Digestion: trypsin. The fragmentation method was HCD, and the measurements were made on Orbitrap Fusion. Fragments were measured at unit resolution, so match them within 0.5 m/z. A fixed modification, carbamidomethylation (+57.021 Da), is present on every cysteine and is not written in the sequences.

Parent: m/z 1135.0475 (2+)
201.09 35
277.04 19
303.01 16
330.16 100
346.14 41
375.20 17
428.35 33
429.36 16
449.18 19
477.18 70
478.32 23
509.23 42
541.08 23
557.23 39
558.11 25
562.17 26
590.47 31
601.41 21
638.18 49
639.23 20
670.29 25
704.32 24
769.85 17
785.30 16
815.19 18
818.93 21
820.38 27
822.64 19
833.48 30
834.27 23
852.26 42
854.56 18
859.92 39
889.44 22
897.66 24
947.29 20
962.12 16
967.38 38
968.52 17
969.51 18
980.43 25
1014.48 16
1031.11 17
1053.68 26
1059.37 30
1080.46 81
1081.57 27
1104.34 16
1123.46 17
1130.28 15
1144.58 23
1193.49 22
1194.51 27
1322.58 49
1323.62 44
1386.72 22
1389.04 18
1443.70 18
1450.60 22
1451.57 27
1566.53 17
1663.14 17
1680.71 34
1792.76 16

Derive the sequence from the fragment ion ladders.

Precursor at m/z 1135.0475 and 2+, hence neutral mass 2268.080 Da.

y ions: C-terminus first, starting mass water plus a proton (19.018):
y(n) 346.14: +327.12 = a stretch that the mass alone does not identify
y(n) 509.23: +163.09 = Y
y(n) 638.18: +128.95 = E
y(n) 852.26: +214.08 = a mass that would fit D + V, or L/I + T
y(n) 967.38: +115.12 = D
y(n) 1080.46: +113.08 = L/I
y(n) 1193.49: +113.03 = L/I
y(n) 1322.58: +129.09 = E
y(n) 1450.60: +128.02 = K/Q
y(n) 1792.76: +342.16 = a mass that would fit R + W
Final y -> MH+: 476.33 = a stretch that the mass alone does not identify

Series: b; read from: N-terminus; start: a proton (1.007):
b2 201.09: +200.08 = a mass that would fit A + E, or L/I + S, or T + V
b3 330.16: +129.07 = E
b4 477.18: +147.02 = F
b5 590.47: +113.29 = L/I
b6 704.32: +113.85 = N
b8 947.29: +242.97 = a mass that would fit D + K/Q, or E + N, or G + W, or R + S

Across the two ladders, b 704.32 to the complement of y 1450.60: 115.17 = D

Putting the steps together: {200.08}EFLND(K/Q)ELLD{214.08}EY{327.12}. This is not a full sequence. Mass does not tell L from I, so L stands for either.

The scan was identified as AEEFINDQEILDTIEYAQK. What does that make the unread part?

The gap of 200.08 is AE, calculated 200.080.
The gap of 214.08 is TI, calculated 214.132.
The gap of 327.12 is AQK, calculated 327.191.
Peptide mass: 2268.080 Da (calculated).

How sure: 0.99
Fragment ions:
- b2, 201.09
- b3, 330.16
- y3, 346.14
- a4, 449.18
- b4, 477.18
- b4 iso1, 478.32
- y4, 509.23
- y9++, 541.08
- a5, 562.17
- b5, 590.47
- y5, 638.18
- y5 iso1, 639.23
- b6, 704.32
- y7, 852.26
- b8, 947.29
- y8, 967.38
- y8 iso1, 968.52
- b9-NH3, 1059.37
- y9, 1080.46
- y9 iso1, 1081.57
- y10, 1193.49
- y11, 1322.58
- y11 iso1, 1323.62
- y12, 1450.60
- y15, 1792.76